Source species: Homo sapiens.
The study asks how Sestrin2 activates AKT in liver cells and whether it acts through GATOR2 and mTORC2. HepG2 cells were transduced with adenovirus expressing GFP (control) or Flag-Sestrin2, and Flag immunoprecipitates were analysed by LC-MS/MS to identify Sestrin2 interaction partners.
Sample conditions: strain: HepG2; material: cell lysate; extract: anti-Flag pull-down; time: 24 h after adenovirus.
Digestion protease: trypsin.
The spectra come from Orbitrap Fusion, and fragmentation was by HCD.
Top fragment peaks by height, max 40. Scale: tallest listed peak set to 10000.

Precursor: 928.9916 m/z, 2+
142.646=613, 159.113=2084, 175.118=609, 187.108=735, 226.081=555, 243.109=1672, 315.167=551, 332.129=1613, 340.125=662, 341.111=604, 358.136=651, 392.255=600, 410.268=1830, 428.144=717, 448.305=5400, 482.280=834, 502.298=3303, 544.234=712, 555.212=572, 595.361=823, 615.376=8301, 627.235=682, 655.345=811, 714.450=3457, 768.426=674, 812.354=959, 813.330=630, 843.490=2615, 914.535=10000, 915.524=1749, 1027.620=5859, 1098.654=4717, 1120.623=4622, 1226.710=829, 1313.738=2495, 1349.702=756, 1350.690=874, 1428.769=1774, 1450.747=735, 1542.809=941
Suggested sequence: SVQNDSQAIAEVLNQLK [0.99]
Mass error: +2.5 ppm | Intensity explained: 67% | Backbone bonds with an ion: 12 of 16 | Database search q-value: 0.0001 | Neutral mass: 1855.969 Da
Annotated peaks: y8 914.535, y5 615.376, y9 1027.620, y10 1098.654, y6 714.450, y4 502.298, y7 843.490, y12 1313.738, a2 159.113, y13 1428.769, int QN 243.109, b8-H2O 812.354, y14 1542.809, y11 1226.710, b2 187.108, b5 544.234, int QND 358.136, b8-NH3 813.330, b3 315.167